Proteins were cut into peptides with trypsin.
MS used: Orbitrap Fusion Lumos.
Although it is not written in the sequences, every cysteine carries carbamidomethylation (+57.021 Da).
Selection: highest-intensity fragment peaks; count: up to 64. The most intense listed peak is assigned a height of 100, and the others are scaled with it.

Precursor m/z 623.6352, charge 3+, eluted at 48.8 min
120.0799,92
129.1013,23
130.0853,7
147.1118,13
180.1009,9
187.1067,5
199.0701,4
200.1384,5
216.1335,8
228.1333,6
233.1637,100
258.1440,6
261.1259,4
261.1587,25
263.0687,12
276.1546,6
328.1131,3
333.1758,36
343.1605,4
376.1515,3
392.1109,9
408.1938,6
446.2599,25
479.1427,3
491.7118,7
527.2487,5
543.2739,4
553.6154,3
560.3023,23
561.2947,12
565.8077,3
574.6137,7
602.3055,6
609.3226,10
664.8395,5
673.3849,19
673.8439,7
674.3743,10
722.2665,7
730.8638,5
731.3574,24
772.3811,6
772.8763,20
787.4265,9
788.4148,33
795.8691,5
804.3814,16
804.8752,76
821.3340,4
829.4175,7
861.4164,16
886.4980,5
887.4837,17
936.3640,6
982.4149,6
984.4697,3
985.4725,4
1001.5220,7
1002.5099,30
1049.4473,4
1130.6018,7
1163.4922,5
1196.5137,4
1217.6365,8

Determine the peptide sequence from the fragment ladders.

In neutral form, the 3+ precursor at m/z 623.6352 has a mass of 1867.884 Da.

y series, C-terminal end first, starting from the mass of water plus a proton (19.018):
y1 147.1118: +128.0940 = K
y2 276.1546: +129.0428 = E
y3 333.1758: +57.0212 = G
y4 446.2599: +113.0841 = L/I
y5 560.3023: +114.0424 = N
y6 673.3849: +113.0826 = L/I
y7 788.4148: +115.0299 = a mass that would fit D
y8 887.4837: +99.0689 = V
y9 1002.5099: +115.0262 = D
y10 1130.6018: +128.0919 = K
y11 1217.6365: +87.0347 = S
End of the y ladder to MH+: 651.25 = a gap of unknown composition

In the b series, reading runs from the N-terminus and begins at a proton (1.007):
b2 261.1587: +260.1514 = a gap that fits F + L/I (order open)
b3 408.1938: +147.0351 = M(+15.99)
b 982.4149: +574.2211 = a gap of unknown composition
b 1196.5137: +214.0988 = a gap that fits D + V (order open)

From b 408.1938, y 1217.6365 and the neutral mass: 244.07 = a gap that fits D + E (order open)

Sequence with mass gaps: [gap 260.1514]M[Oxidation][gap 244.07]SKDV[gap 115.0299]LNLGEK. L = Leu or Ile.

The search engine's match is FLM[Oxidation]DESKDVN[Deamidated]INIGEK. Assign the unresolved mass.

Gap 260.1514 -> FL (260.152)
Gap 244.07 -> DE (244.070)
Gap 115.0299 -> N[Deamidated] (115.027)
Calculated mass 1867.887 Da; observed 1867.884 Da.

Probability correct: 98%
Peak annotations: 120.0799 immonium F, 129.1013 y1-H2O, 130.0853 y1-NH3, 147.1118 y1, 200.1384 int IN-CO, 216.1335 int SK, 228.1333 int IN, 233.1637 a2, 258.1440 y2-H2O, 261.1259 int LM[Oxidation], 261.1587 b2, 263.0687 int M[Oxidation]D, 276.1546 y2, 333.1758 y3, 343.1605 int N[Deamidated]IN, 376.1515 int LM[Oxidation]D, 392.1109 int M[Oxidation]DE, 408.1938 b3, 446.2599 y4, 479.1427 int M[Oxidation]DES, 491.7118 b8 2+, 543.2739 y5-NH3, 560.3023 y5, 565.8077 y10 2+, 574.6137 y15 3+, 602.3055 precursor-CH4SO 3+, 609.3226 y11 2+, 664.8395 y12-H2O 2+, 673.3849 y6, 673.8439 y12 2+, 731.3574 y13 2+, 772.8763 y14-CH4SO 2+, 788.4148 y7, 795.8691 y14-H2O 2+, 804.8752 y14 2+, 829.4175 y15-CH4SO 2+, 861.4164 y15 2+, 887.4837 y8, 982.4149 b8, 985.4725 y9-NH3, 1002.5099 y9, 1130.6018 y10, 1196.5137 b10, 1217.6365 y11